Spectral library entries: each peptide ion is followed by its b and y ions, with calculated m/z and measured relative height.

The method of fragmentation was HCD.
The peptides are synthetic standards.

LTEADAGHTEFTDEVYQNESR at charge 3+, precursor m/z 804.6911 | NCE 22
(175.119 | 41) (y1)
(215.139 | 249) (b2)
(262.151 | 92) (y2)
(317.151 | 28) (y5 2+)
(344.182 | 33) (b3)
(391.194 | 59) (y3)
(398.683 | 227) (y6 2+)
(415.219 | 32) (b4)
(448.217 | 71) (y7 2+)
(448.709 | 32) (b9 2+)
(505.237 | 245) (y4)
(512.738 | 22) (y8 2+)
(513.230 | 42) (b10 2+)
(530.246 | 44) (b5)
(570.252 | 20) (y9 2+)
(586.765 | 34) (b11 2+)
(601.283 | 19) (b6)
(620.776 | 28) (y10 2+)
(633.295 | 364) (y5)
(637.288 | 46) (b12 2+)
(658.304 | 15) (b7)
(694.310 | 33) (y11 2+)
(694.802 | 183) (b13 2+)
(759.323 | 568) (b14 2+)
(795.363 | 106) (b8)
(796.358 | 999) (y6)
(808.857 | 277) (b15 2+)
(809.355 | 225) (y13 2+)
(877.884 | 21) (y14 2+)
(890.389 | 46) (b16 2+)
(895.427 | 196) (y7)
(896.411 | 85) (b9)
(906.395 | 40) (y15 2+)
(941.914 | 47) (y16 2+)
(954.418 | 42) (b17 2+)
(999.427 | 85) (y17 2+)
(1024.469 | 74) (y8)
(1025.453 | 75) (b10)
(1034.946 | 110) (y18 2+)
(1099.467 | 350) (y19 2+)
(1139.496 | 61) (y9)
(1149.991 | 84) (y20 2+)
(1172.522 | 55) (b11)
(1240.544 | 40) (y10)
(1273.570 | 35) (b12)
(1388.596 | 35) (b13)
(1517.639 | 78) (b14)
(1616.708 | 58) (b15)
(1617.703 | 38) (y13)

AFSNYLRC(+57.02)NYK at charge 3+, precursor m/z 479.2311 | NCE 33
(147.113 | 183) (y1)
(219.113 | 138) (b2)
(306.145 | 6) (b3)
(310.176 | 103) (y2)
(370.679 | 17) (y5 2+)
(424.219 | 19) (y3)
(427.221 | 29) (y6 2+)
(508.753 | 107) (y7 2+)
(565.774 | 156) (y8 2+)
(584.250 | 40) (y4)
(609.290 | 999) (y9 2+)
(682.824 | 177) (y10 2+)
(740.351 | 64) (y5)
(853.435 | 76) (y6)
(1016.498 | 70) (y7)
(1130.541 | 17) (y8)
(1217.573 | 12) (y9)

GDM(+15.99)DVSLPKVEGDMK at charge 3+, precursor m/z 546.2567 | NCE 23
(147.113 | 91) (y1)
(173.056 | 196) (b2)
(278.153 | 551) (y2)
(320.091 | 191) (b3)
(403.707 | 23) (y7 2+)
(435.118 | 76) (b4)
(450.202 | 37) (y4)
(452.234 | 479) (y8 2+)
(508.776 | 142) (y9 2+)
(534.186 | 120) (b5)
(552.292 | 811) (y10 2+)
(594.284 | 89) (b11 2+)
(601.826 | 408) (y11 2+)
(621.218 | 33) (b6)
(659.340 | 999) (y12 2+)
(678.313 | 102) (y6)
(732.857 | 929) (y13 2+)
(903.460 | 124) (y8)
(1103.577 | 29) (y10)

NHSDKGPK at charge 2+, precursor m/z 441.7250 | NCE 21
(147.113 | 16) (y1)
(244.166 | 83) (y2)
(252.109 | 750) (b2)
(301.187 | 129) (y3)
(339.141 | 31) (b3)
(368.672 | 17) (b7 2+)
(384.704 | 519) (y7 2+)
(429.282 | 566) (y4)
(454.168 | 430) (b4)
(544.309 | 69) (y5)
(582.263 | 61) (b5)
(631.341 | 999) (y6)
(639.284 | 34) (b6)

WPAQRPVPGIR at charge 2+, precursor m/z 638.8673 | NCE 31
(175.119 | 999) (y1)
(271.176 | 28) (y5 2+)
(284.139 | 58) (b2)
(288.203 | 26) (y2)
(355.176 | 84) (b3)
(397.753 | 31) (y7 2+)
(442.277 | 241) (y4)
(461.783 | 84) (y8 2+)
(483.235 | 23) (b4)
(497.301 | 86) (y9 2+)
(545.828 | 366) (y10 2+)
(551.811 | 31) (b10 2+)
(638.398 | 888) (y6)
(794.500 | 19) (y7)
(835.457 | 125) (b7)
(1102.616 | 264) (b10)

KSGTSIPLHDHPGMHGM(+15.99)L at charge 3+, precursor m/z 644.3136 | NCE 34
(132.102 | 796) (y1)
(216.134 | 521) (b2)
(279.137 | 286) (y2)
(336.159 | 135) (y3)
(374.203 | 76) (b4)
(379.670 | 82) (y7 2+)
(448.199 | 67) (y8 2+)
(461.235 | 169) (b5)
(473.218 | 356) (y4)
(518.775 | 397) (b10 2+)
(574.242 | 221) (y10 2+)
(574.320 | 652) (b6)
(635.831 | 204) (b12 2+)
(661.280 | 126) (y6)
(664.341 | 188) (b13 2+)
(679.311 | 863) (y12 2+)
(729.862 | 249) (b14 2+)
(758.332 | 999) (y7)
(779.369 | 102) (y14 2+)
(798.391 | 124) (b15 2+)
(826.902 | 167) (b16 2+)
(858.403 | 227) (y16 2+)
(895.391 | 146) (y8)
(901.919 | 229) (y17 2+)
(1010.418 | 151) (y9)
(1036.542 | 233) (b10)
(1357.614 | 138) (y12)

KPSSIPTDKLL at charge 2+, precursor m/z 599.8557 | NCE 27
(132.102 | 15) (y1)
(226.155 | 84) (b2)
(245.186 | 161) (y2)
(295.181 | 6) (y5 2+)
(313.187 | 11) (b3)
(373.281 | 65) (y3)
(400.219 | 15) (b4)
(413.719 | 5) (b8 2+)
(477.766 | 163) (b9 2+)
(488.308 | 16) (y4)
(513.303 | 380) (b5)
(534.308 | 999) (b10 2+)
(535.808 | 89) (y10 2+)
(589.356 | 17) (y5)
(610.356 | 18) (b6)
(686.408 | 234) (y6)
(711.404 | 66) (b7)
(799.492 | 15) (y7)
(826.430 | 220) (b8)
(886.524 | 14) (y8)
(954.525 | 216) (b9)
(973.556 | 64) (y9)
(1067.609 | 8) (b10)
(1070.609 | 101) (y10)

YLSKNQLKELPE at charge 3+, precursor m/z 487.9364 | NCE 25
(148.060 | 39) (y1)
(245.113 | 720) (y2)
(277.155 | 219) (b2)
(303.666 | 2) (b5 2+)
(358.197 | 23) (y3)
(364.187 | 15) (b3)
(367.695 | 17) (b6 2+)
(424.237 | 16) (b7 2+)
(487.240 | 7) (y4)
(492.282 | 6) (b4)
(549.811 | 37) (y9 2+)
(552.806 | 173) (b9 2+)
(593.327 | 999) (y10 2+)
(606.325 | 12) (b5)
(609.348 | 722) (b10 2+)
(615.335 | 78) (y5)
(649.869 | 329) (y11 2+)
(657.874 | 23) (b11 2+)
(728.419 | 27) (y6)
(734.383 | 40) (b6)
(847.467 | 48) (b7)
(856.477 | 10) (y7)
(970.520 | 28) (y8)
(975.562 | 7) (b8)
(1104.605 | 5) (b9)

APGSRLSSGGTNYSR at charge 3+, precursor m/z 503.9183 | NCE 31
(169.097 | 49) (b2)
(175.119 | 23) (y1)
(262.151 | 28) (y2)
(270.132 | 5) (y4 2+)
(320.656 | 14) (y5 2+)
(335.188 | 6) (b7 2+)
(425.214 | 68) (y3)
(486.249 | 8) (b11 2+)
(539.257 | 98) (y4)
(599.302 | 8) (y11 2+)
(640.305 | 30) (y5)
(642.818 | 66) (y12 2+)
(671.329 | 999) (y13 2+)
(697.326 | 35) (y6)
(719.855 | 390) (y14 2+)
(754.348 | 43) (y7)
(756.400 | 7) (b8)
(813.421 | 9) (b9)
(841.380 | 28) (y8)
(870.443 | 16) (b10)
(928.412 | 12) (y9)
(1041.496 | 10) (y10)

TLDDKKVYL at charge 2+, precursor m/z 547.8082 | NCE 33
(132.102 | 208) (y1)
(215.139 | 779) (b2)
(295.165 | 664) (y2)
(325.715 | 20) (y5 2+)
(330.166 | 163) (b3)
(383.229 | 154) (y6 2+)
(394.234 | 15) (y3)
(400.729 | 30) (b7 2+)
(440.742 | 475) (y7 2+)
(445.193 | 113) (b4)
(482.261 | 154) (b8 2+)
(497.284 | 448) (y8 2+)
(522.329 | 259) (y4)
(573.288 | 76) (b5)
(650.424 | 268) (y5)
(701.383 | 248) (b6)
(765.451 | 277) (y6)
(800.451 | 448) (b7)
(880.477 | 999) (y7)
(963.515 | 90) (b8)
(993.562 | 47) (y8)

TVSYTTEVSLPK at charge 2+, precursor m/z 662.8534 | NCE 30
(147.113 | 46) (y1)
(201.123 | 507) (b2)
(244.166 | 270) (y2)
(288.155 | 128) (b3)
(357.250 | 63) (y3)
(444.282 | 97) (y4)
(543.350 | 79) (y5)
(653.314 | 12) (b6)
(672.393 | 73) (y6)
(773.440 | 179) (y7)
(874.488 | 412) (y8)
(881.425 | 18) (b8)
(1037.551 | 177) (y9)
(1124.583 | 999) (y10)

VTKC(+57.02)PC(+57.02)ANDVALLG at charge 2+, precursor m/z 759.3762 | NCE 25
(189.123 | 787) (y2)
(201.123 | 120) (b2)
(302.207 | 213) (y3)
(329.218 | 71) (b3)
(373.245 | 54) (y4)
(466.210 | 15) (b8 2+)
(472.313 | 10) (y5)
(489.249 | 302) (b4)
(523.723 | 268) (b9 2+)
(573.258 | 291) (b10 2+)
(608.776 | 999) (b11 2+)
(665.318 | 817) (b12 2+)
(721.860 | 220) (b13 2+)
(746.332 | 114) (b6)
(772.420 | 12) (y8)
(817.370 | 110) (b7)
(931.412 | 88) (b8)
(1029.503 | 79) (y10)
(1046.439 | 169) (b9)
(1145.508 | 193) (b10)
(1189.534 | 40) (y11)
(1216.545 | 629) (b11)
(1317.629 | 31) (y12)
(1329.629 | 527) (b12)